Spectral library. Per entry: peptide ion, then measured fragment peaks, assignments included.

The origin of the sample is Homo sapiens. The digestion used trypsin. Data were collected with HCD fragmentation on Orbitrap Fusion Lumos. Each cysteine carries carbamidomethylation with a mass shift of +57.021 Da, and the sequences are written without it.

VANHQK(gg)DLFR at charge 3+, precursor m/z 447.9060
120.334 9
129.102 23
136.987 9
137.783 9
143.118 31 a2+
149.045 15
155.081 26
169.083 11
175.118 24 y1+
177.805 11
178.206 44
178.226 48
269.362 13
275.042 14
338.182 46
342.018 17
343.017 54
344.015 39
360.027 27
361.027 100
435.271 24 y3+
437.253 34
511.761 18
529.282 53 y7++
549.265 16
550.296 25 y4+
566.294 33
577.287 19 y8-H2O++
586.298 32 y8++
613.301 20 y9-NH3++
613.812 20
621.822 34 y9++
677.324 21
724.352 24
766.367 14
792.441 31 y5+
793.431 25
903.465 20 y6-NH3+
920.491 33 y6+
922.520 15
969.719 16
Probability correct: 0.99

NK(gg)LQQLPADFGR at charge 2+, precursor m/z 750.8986
140.792 11
147.962 27
170.919 11
178.220 87
211.176 11
232.140 13 y2+
357.188 35 b2+
379.210 29 y3+
470.276 34 b3+
502.024 14
662.326 100 y6+
775.412 31 y7+
802.470 15
839.470 16 b6+
903.474 25 y8+
1014.510 26 y9-NH3+
1031.527 63 y9+
1144.605 91 y10+
1461.771 23
Probability correct: 0.99